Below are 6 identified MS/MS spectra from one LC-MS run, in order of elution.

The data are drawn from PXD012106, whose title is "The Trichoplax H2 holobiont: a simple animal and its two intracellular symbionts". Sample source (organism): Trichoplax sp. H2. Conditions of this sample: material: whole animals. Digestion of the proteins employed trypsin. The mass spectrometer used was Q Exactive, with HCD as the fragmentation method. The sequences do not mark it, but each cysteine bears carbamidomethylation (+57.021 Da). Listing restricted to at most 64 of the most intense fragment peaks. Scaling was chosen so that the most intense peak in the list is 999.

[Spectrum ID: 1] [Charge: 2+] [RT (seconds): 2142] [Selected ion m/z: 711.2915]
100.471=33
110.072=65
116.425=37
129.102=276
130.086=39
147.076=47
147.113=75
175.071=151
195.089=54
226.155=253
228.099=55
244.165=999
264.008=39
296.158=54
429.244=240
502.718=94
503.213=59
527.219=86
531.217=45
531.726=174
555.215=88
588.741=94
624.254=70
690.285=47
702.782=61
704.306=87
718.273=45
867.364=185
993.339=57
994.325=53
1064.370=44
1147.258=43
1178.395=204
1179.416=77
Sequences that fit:
* SSADGHYCDANPK: 0.99
Mods: only the fixed ones
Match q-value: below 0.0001
From protein: Coronin (TRIADDRAFT_36434, B3S666)
Residues: 32-44
Labelled peaks: y_1 147.113, y_2 244.165, y_4 429.244, y_6 704.306, y_7 867.364, y_8²⁺ 502.718, y_9²⁺ 531.217, y_10²⁺ 588.741, y_11²⁺ 624.254, b_2 175.071, b_6 555.215, b_7 718.273, b_9 993.339, b_10 1064.370, b_11 1178.395, y_1-H2O 129.102, y_1-NH3 130.086, y_2-H2O 226.155, b_3-H2O 228.099, a_2 147.076, a_6 527.219, a_7 690.285, p-NH3²⁺ 702.782, int GH 195.089, immonium H 110.072

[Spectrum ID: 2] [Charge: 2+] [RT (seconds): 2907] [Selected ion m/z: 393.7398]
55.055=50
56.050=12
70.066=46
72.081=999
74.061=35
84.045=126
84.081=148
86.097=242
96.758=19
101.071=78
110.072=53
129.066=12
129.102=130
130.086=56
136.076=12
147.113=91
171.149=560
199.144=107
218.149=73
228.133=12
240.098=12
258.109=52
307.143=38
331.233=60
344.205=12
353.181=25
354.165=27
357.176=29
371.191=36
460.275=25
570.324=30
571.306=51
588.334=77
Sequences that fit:
* VVQEIAK: 0.99
Mods: none
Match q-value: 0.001
From protein: Large ribosomal subunit protein eL6 (TRIADDRAFT_37142, B3RMU2)
Residues: 41-47
Labelled peaks: y_1 147.113, y_2 218.149, y_3 331.233, y_4 460.275, y_5 588.334, y_6²⁺ 344.205, b_2 199.144, y_1-H2O 129.102, y_1-NH3 130.086, y_5-H2O 570.324, y_5-NH3 571.306, a_2 171.149, int VQ 228.133, int QE-H2O 240.098, int QE 258.109, int QEI-H2O 353.181, int VQE 357.176, int QEI 371.191, immonium V 72.081, immonium E-H2O 84.045, immonium K-NH3 84.081, immonium L/I 86.097, immonium Q 101.071

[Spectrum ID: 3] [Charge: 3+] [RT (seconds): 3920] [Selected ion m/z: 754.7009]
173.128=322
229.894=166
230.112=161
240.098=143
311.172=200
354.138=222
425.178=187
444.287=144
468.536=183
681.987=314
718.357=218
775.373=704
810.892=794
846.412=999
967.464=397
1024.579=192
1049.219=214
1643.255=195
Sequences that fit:
* VTQNQAASNSSVNKDNNLAMR: 0.90
Mods: none
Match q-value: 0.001
From protein: Cilia- and flagella-associated protein 36 (TRIADDRAFT_57098, B3S0M0)
Residues: 351-371
Labelled peaks: y_14²⁺ 775.373, y_15²⁺ 810.892, y_16²⁺ 846.412, y_18²⁺ 967.464, b_3-H2O 311.172, a_2 173.128, int TQ 230.112

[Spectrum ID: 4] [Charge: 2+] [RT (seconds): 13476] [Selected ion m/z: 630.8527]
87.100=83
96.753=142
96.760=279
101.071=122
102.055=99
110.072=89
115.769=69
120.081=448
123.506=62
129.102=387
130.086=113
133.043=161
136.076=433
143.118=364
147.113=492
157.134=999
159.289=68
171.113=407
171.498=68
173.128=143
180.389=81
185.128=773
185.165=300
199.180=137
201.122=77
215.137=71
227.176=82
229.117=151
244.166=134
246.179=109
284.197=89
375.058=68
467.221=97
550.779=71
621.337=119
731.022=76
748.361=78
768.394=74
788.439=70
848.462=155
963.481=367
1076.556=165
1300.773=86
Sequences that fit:
* IAIDNLNNFVK: 0.99
Mods: none
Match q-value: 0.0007
From protein: FERM domain-containing protein (TRIADDRAFT_19795, B3RHY4)
Residues: 753-763
Labelled peaks: y_1 147.113, y_2 246.179, y_5 621.337, y_7 848.462, y_8 963.481, y_9 1076.556, b_2 185.128, y_1-H2O 129.102, y_1-NH3 130.086, a_2 157.134, int ID-CO 201.122, int ID 229.117, immonium F 120.081

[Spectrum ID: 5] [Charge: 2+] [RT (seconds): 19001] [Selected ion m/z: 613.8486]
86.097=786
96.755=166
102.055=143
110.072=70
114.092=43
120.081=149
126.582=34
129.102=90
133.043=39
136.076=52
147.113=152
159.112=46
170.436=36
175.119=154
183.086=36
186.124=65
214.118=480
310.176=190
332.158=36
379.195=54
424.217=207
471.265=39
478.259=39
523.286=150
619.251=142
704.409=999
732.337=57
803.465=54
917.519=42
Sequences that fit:
* [-17.0265]-QVVNVPSFVVR: 0.90
Mods: cyclisation to pyroglutamate on the N-terminus
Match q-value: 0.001
From protein: Small ribosomal subunit protein uS4 (TRIADDRAFT_35517, B3RPS2)
Residues: 137-147
Labelled peaks: y_1 175.119, y_6 704.409, y_8 917.519, b_3 310.176, b_4 424.217, b_5 523.286, int VN-CO 186.124, int VN 214.118, int PSF 332.158, immonium F 120.081

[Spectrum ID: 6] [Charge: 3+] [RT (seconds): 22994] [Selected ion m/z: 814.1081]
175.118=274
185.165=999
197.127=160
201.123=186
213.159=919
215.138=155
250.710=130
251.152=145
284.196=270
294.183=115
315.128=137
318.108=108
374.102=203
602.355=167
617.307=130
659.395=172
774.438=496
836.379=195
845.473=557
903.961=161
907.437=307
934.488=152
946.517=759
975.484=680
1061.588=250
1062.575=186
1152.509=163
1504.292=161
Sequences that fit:
* VLAIDDHIGVGFSGLTADAQVLTK: 0.90
Mods: none
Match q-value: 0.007
From protein: Proteasome subunit alpha type (TRIADDRAFT_33023, B3SC20)
Residues: 62-85
Labelled peaks: y_7 774.438, y_8 845.473, y_9 946.517, b_2 213.159, b_3 284.196, b_9 934.488, a_2 185.165, int LT-H2O 197.127, int LT 215.138, int HI 251.152, int DAQ 315.128